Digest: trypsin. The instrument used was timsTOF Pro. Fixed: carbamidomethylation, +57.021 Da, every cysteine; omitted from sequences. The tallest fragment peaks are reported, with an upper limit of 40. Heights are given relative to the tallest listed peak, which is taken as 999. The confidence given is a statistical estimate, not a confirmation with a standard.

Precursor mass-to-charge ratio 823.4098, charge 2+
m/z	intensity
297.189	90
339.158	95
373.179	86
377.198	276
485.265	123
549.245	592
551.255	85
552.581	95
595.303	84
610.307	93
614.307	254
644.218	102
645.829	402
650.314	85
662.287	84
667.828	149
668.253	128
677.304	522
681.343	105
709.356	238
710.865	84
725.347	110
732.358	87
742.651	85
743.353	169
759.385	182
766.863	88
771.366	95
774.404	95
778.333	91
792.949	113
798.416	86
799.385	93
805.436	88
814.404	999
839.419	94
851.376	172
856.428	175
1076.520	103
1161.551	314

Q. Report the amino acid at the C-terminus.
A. The residue is lysine (K).

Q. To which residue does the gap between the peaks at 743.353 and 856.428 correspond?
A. The gap equals 113.075 and corresponds to leucine or isoleucine (L/I), which has a residue mass of 113.084.

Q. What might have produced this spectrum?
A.
  EVQKEEILQGDETK (prob. 0.99)

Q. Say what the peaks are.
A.
m/z 339.158: b_3-H2O
m/z 377.198: y_3
m/z 485.265: b_4
m/z 549.245: y_5
m/z 614.307: b_5
m/z 677.304: y_6
m/z 709.356: y_12++
m/z 725.347: b_6-H2O
m/z 743.353: b_6
m/z 814.404: prec-H2O++
m/z 856.428: b_7
m/z 1161.551: y_10

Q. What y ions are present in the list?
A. y3, y5, y6, y10 and y12.

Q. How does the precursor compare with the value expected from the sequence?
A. Compared with the calculated m/z (823.4176), the error amounts to -9.5 ppm.